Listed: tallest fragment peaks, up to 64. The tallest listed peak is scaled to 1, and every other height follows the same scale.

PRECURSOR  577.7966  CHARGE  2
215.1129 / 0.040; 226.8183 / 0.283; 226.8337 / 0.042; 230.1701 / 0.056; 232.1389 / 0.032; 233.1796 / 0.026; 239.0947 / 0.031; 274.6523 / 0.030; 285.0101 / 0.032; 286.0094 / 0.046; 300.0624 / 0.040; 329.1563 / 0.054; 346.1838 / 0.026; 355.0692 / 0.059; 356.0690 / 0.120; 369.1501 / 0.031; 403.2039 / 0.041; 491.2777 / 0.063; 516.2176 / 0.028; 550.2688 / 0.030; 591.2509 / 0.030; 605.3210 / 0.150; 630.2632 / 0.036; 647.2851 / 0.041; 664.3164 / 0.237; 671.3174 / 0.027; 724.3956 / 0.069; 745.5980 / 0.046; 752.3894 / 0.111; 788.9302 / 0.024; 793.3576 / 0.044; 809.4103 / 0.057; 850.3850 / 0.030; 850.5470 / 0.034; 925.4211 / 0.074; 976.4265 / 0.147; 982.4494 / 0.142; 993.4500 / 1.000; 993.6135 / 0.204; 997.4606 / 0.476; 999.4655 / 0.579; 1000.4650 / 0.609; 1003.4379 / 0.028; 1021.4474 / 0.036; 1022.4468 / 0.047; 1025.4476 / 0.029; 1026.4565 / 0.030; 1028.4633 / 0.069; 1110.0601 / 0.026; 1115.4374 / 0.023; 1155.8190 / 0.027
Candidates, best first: {"(tmtpro)-GEGGFGNGR": "near certain, 99%"}
Modified residues: a TMTpro tag on the N-terminus; Elemental formula: C42[13C]7H76N14[15N]2O16; Calculated mass: 1153.5801 Da; Bonds covered: 6 of 8; Measured neutral mass: 1153.579 Da
Fragment assignments: 215.1129 [y2-NH3], 232.1389 [y2], 329.1563 [y3-NH3], 346.1838 [y3], 403.2039 [y4], 491.2777 [b2], 550.2688 [y5], 605.3210 [b4], 647.2851 [y7-NH3], 664.3164 [y7], 724.3956 [a5], 752.3894 [b5], 793.3576 [y8], 809.4103 [b6]

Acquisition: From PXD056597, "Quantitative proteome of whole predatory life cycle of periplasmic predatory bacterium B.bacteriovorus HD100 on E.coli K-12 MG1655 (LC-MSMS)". The sample was sourced from Bdellovibrio bacteriovorus HD100. Sample details: strain: HD100 and K-12 MG1655; material: cell pellet; genotype: wild type; medium: Ca/HEPES buffer. Enzyme used for proteolysis: trypsin. Instrument for these spectra: Orbitrap Fusion Lumos.